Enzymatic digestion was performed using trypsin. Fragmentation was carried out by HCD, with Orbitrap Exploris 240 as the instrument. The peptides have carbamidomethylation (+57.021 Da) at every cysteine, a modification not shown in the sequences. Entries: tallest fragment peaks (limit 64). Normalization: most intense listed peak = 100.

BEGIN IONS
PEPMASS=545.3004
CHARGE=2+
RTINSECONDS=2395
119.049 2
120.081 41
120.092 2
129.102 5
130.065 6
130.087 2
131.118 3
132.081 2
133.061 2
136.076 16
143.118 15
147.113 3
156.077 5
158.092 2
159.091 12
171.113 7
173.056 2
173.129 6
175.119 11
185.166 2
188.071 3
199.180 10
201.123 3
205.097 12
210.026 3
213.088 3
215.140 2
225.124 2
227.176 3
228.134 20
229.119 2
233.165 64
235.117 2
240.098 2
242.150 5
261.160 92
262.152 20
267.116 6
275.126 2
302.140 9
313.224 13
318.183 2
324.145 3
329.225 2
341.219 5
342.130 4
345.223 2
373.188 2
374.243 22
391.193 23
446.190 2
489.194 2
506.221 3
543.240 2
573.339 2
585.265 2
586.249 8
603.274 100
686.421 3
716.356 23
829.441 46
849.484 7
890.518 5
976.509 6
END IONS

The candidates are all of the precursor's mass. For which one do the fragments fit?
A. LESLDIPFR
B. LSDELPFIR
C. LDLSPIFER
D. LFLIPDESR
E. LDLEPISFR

The answer is D. b and y ion matches: 2 for A, 3 for B, 3 for C, 11 for D and 3 for E.

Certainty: 0.99
Labelled peaks: 175.12 [y1], 262.15 [y2], 391.19 [y3], 506.22 [y4], 603.27 [y5], 302.14 [y5++], 716.36 [y6], 829.44 [y7], 976.51 [y8], 261.16 [b2], 374.24 [b3], 158.09 [y1-NH3], 489.19 [y4-NH3], 585.27 [y5-H2O], 586.25 [y5-NH3], 233.17 [a2], 199.18 [internal LI-CO], 213.09 [internal PD], 227.18 [internal LI], 342.13 [internal PDE], 120.08 [immonium F]